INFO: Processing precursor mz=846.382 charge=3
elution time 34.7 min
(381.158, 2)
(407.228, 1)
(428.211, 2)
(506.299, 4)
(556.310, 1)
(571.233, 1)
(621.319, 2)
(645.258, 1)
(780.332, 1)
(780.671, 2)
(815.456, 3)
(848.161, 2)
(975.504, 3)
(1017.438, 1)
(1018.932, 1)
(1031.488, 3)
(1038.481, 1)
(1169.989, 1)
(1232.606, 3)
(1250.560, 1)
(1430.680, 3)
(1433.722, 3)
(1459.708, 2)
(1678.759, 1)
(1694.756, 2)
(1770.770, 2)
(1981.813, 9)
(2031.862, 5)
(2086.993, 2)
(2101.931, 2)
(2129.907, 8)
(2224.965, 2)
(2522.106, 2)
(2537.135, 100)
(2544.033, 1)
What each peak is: 407.228 y3 +PYK, 506.299 y4 +V, 621.319 y5 +D, 1031.488 y9, 1981.813 y17, 2224.965 y19 +DK, 1169.989 y20++ +N, 780.332 y20+++, 428.211 b4, 556.310 b5 +K, 2031.862 b18, 2537.135 prec, 780.671 y20+++ isotope
Putative peptide: VVNDKPDFECMVEGHTDDVPYK
Assignment confidence: 90%
Alternative assignments: none in contention
Calculated monoisotopic mass: 2536.1250 Da
Intensity explained: 74%
Observed mass: 2536.124 Da

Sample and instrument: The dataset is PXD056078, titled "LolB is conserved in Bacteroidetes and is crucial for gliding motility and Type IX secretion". The specimen is from Flavobacterium johnsoniae. Enzyme used for proteolysis: trypsin. Measured on timsTOF Pro.